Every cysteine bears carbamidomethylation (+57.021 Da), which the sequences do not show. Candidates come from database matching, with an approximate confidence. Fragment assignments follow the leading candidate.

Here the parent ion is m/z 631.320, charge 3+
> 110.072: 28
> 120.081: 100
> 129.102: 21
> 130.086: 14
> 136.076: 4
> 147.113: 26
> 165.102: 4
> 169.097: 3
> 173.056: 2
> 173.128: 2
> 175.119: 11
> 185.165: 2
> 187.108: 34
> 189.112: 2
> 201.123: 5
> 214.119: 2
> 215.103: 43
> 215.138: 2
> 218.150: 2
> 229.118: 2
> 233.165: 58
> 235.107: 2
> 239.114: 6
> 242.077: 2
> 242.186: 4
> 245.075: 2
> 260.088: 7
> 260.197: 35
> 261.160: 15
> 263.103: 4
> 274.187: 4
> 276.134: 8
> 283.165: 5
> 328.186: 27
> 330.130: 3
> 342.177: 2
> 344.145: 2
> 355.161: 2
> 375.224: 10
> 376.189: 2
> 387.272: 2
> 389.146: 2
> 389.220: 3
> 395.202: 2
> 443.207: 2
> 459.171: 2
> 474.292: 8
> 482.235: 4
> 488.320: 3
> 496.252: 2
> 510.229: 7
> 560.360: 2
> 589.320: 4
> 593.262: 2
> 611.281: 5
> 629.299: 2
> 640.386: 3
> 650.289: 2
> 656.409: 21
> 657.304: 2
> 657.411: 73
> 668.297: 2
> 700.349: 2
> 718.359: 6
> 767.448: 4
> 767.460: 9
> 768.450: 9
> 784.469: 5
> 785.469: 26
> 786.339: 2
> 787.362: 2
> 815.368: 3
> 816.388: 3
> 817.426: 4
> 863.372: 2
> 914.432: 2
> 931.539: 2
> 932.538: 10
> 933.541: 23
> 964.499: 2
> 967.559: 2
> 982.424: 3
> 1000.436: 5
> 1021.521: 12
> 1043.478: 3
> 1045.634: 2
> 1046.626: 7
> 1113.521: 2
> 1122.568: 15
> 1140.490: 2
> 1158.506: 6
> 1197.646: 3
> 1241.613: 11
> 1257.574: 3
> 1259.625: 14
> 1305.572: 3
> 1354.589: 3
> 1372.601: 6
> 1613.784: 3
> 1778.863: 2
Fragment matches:
y1	147.113
y2	260.197
y3	375.224
y4	474.292
y5	589.320
y6	718.359
y7	817.426
y8	964.499
y9	1021.521
y10	1122.568
y11	1259.625
y16	1778.863
b2	261.160
b3	376.189
y1-H2O	129.102
y1-NH3	130.086
y2-H2O	242.186
y6-H2O	700.349
y11-H2O	1241.613
y15-H2O	1613.784
a2	233.165
int(DG)	173.056
int(SI-CO)	173.128
int(DV-CO)	187.108
int(SI)	201.123
int(DV)	215.103
int(VE)	229.118
int(FD-CO)	235.107
int(HT)	239.114
int(DGS-H2O)	242.077
int(ED)	245.075
int(DGS)	260.088
int(FD)	263.103
int(VDL)	328.186
int(DVD)	330.130
int(VED)	344.145
int(GSIH)	395.202
int(HTGF)	443.207
int(EDVD)	459.171
H immonium	110.072
F immonium	120.081
First choice: LFDGSIHTGFVEDVDLK (prob. 0.99)
Modifications: none | Monoisotopic mass: 1890.9363 Da | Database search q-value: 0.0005 | Neutral mass: 1890.938 Da | Order not fixed by the main ion series: G4-I6

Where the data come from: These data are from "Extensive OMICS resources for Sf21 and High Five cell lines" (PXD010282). Species in the dataset: Spodoptera frugiperda and Trichoplusia ni. Recorded for this sample: strain: Sf21; material: cells; extract: tryptic peptides, high pH reversed-phase prefractionated; method: MaxQuant Andromeda peak list, HCD FTMS. Proteolytic enzyme: trypsin. Peaks come from MaxQuant's processed lists, in which most multiply charged fragments are given as 1+.